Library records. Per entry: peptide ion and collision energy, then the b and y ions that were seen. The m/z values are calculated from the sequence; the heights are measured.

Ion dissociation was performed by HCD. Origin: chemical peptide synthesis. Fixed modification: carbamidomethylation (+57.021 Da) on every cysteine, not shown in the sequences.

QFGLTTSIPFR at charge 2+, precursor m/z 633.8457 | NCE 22
175.12=4 (y1)
276.13=27 (b2)
333.16=11 (b3)
411.23=4 (y7(2+))
419.24=100 (y3)
446.24=16 (b4)
532.32=15 (y4)
547.29=5 (b5)
569.82=4 (y10(2+))
619.36=35 (y5)
648.34=2 (b6)
720.40=53 (y6)
735.37=2 (b7)
821.45=82 (y7)
848.45=5 (b8)
934.54=5 (y8)
991.56=44 (y9)
1138.63=4 (y10)

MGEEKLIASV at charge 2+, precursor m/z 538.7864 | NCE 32
118.09=44 (y1)
189.07=27 (b2)
205.12=100 (y2)
276.16=10 (y3)
318.11=12 (b3)
389.24=1 (y4)
436.73=2 (b8(2+))
447.15=16 (b4)
480.25=2 (b9(2+))
502.32=1 (y5)
575.25=15 (b5)
630.42=9 (y6)
688.33=40 (b6)
801.42=27 (b7)
872.45=32 (b8)
888.50=8 (y8)
945.53=33 (y9)
959.49=15 (b9)

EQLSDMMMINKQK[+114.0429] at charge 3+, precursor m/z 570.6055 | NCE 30
258.11=18 (b2)
261.16=22 (y1)
371.19=18 (b3)
372.72=5 (y5(2+))
389.21=15 (y2)
503.76=4 (y7(2+))
517.31=31 (y3)
569.28=4 (y8(2+))
631.35=100 (y4)
670.31=14 (y10(2+))
704.29=19 (b6)
726.85=7 (y11(2+))
744.44=69 (y5)
835.33=16 (b7)
875.48=51 (y6)
1006.52=17 (y7)

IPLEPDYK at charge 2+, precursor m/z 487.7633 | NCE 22
147.11=1 (y1)
211.14=7 (b2)
310.18=32 (y2)
324.23=1 (b3)
431.22=100 (y7(2+))
453.27=4 (b4)
522.26=5 (y4)
651.30=3 (y5)
665.35=23 (b6)
764.38=15 (y6)
861.44=14 (y7)

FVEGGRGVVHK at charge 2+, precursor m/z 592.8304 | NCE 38
147.11=34 (y1)
247.14=24 (b2)
284.17=47 (y2)
376.73=3 (y7(2+))
383.24=5 (y3)
405.24=4 (y8(2+))
469.76=6 (y9(2+))
519.30=10 (y10(2+))
539.33=3 (y5)
646.33=12 (b6)
703.35=10 (b7)
752.45=3 (y7)
802.42=46 (b8)
809.47=36 (y8)
901.49=100 (b9)
938.52=95 (y9)
1037.59=19 (y10)
1038.55=32 (b10)

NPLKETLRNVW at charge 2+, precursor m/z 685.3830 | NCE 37
205.10=14 (y1)
212.10=22 (b2)
304.17=3 (y2)
325.19=27 (b3)
453.28=2 (b4)
476.78=4 (b8(2+))
523.29=12 (y8(2+))
533.80=6 (b9(2+))
574.31=10 (y4)
579.84=3 (y9(2+))
582.32=3 (b5)
583.34=2 (b10(2+))
628.36=13 (y10(2+))
687.39=13 (y5)
788.44=49 (y6)
796.46=3 (b7)
917.48=99 (y7)
952.56=2 (b8)
1045.58=100 (y8)
1066.60=2 (b9)
1158.66=28 (y9)
1255.72=3 (y10)

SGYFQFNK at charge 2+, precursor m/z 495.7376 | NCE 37
145.06=41 (b2)
147.11=41 (y1)
261.16=100 (y2)
308.12=37 (b3)
342.18=3 (y5(2+))
408.22=95 (y3)
455.19=2 (b4)
536.28=24 (y4)
683.35=53 (y5)
846.41=6 (y6)
903.44=4 (y7)

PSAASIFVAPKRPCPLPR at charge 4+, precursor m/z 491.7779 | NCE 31
175.12=6 (y1)
185.09=7 (b2)
256.13=4 (b3)
272.17=2 (y2)
299.17=2 (y7(3+))
327.17=9 (b4)
374.22=16 (y9(3+))
397.90=9 (y10(3+))
414.20=10 (b5)
430.92=5 (y11(3+))
448.25=2 (y7(2+))
479.94=7 (y12(3+))
482.31=2 (y4)
512.30=5 (y8(2+))
517.64=2 (y13(3+))
527.28=13 (b6)
546.65=4 (y14(3+))
560.82=100 (y9(2+))
570.33=5 (y15(3+))
594.01=6 (y16(3+))
596.34=91 (y10(2+))
597.33=17 (b17(3+))
623.02=6 (y17(3+))
642.34=2 (y5)
645.88=74 (y11(2+))
674.35=15 (b7)
719.41=64 (y12(2+))
739.39=8 (y6)
773.42=2 (b8)
775.95=9 (y13(2+))
819.47=15 (y14(2+))
854.99=9 (y15(2+))

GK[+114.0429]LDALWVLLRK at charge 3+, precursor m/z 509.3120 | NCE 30
147.11=9 (y1)
265.19=8 (y4(2+))
300.16=21 (b5(2+))
303.21=4 (y2)
314.73=12 (y5(2+))
407.77=17 (y6(2+))
413.25=8 (b3)
416.30=23 (y3)
449.74=3 (b7(2+))
464.31=8 (y7(2+))
499.83=9 (y8(2+))
529.38=76 (y4)
557.34=25 (y9(2+))
599.31=23 (b5)
613.88=100 (y10(2+))
628.45=67 (y5)
712.40=38 (b6)
734.95=3 (y11(2+))
814.53=44 (y6)
898.48=20 (b7)
997.55=4 (b8)

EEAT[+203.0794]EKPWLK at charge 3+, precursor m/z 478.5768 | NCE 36
147.11=54 (y1)
259.09=24 (b2)
260.20=30 (y2)
330.13=4 (b3)
400.74=1 (y6(2+))
446.28=12 (y3)
543.33=100 (y4)
671.42=30 (y5)
800.47=19 (y6)

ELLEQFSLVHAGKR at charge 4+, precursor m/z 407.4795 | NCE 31
175.12=20 (y1)
216.14=4 (y4(2+))
243.13=44 (b2)
260.83=1 (y7(3+))
284.67=77 (y5(2+))
289.84=2 (y8(3+))
303.21=2 (y2)
334.20=51 (y6(2+))
338.87=1 (y9(3+))
356.22=11 (b3)
360.24=19 (y3)
390.75=34 (y7(2+))
431.27=52 (y4)
434.26=100 (y8(2+))
485.26=12 (b4)
507.80=32 (y9(2+))
568.33=61 (y5)
571.83=5 (y10(2+))
613.32=4 (b5)
636.35=4 (y11(2+))
667.40=24 (y6)
780.48=4 (y7)
867.52=5 (y8)

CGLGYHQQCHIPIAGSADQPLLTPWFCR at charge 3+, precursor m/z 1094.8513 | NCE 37
175.12=18 (y1)
218.06=22 (b2)
331.14=26 (b3)
335.15=10 (y2)
383.18=5 (y5(2+))
388.16=7 (b4)
482.22=8 (y3)
551.23=5 (b5)
552.72=6 (b9(2+))
621.25=45 (b10(2+))
668.30=10 (y4)
677.79=23 (b11(2+))
688.29=29 (b6)
726.32=5 (b12(2+))
765.35=86 (y5)
782.86=8 (b13(2+))
816.35=17 (b7)
866.40=46 (y6)
890.41=4 (b16(2+))
944.40=35 (b8)
979.48=44 (y7)
983.44=6 (b18(2+))
1092.57=13 (y8)
1104.43=31 (b9)
1189.62=100 (y9)
1241.49=50 (b10)
1317.68=46 (y10)
1354.58=29 (b11)
1432.70=16 (y11)
1503.74=7 (y12)
1590.77=7 (y13)
1647.79=14 (y14)
1718.83=13 (y15)
1928.97=16 (y17)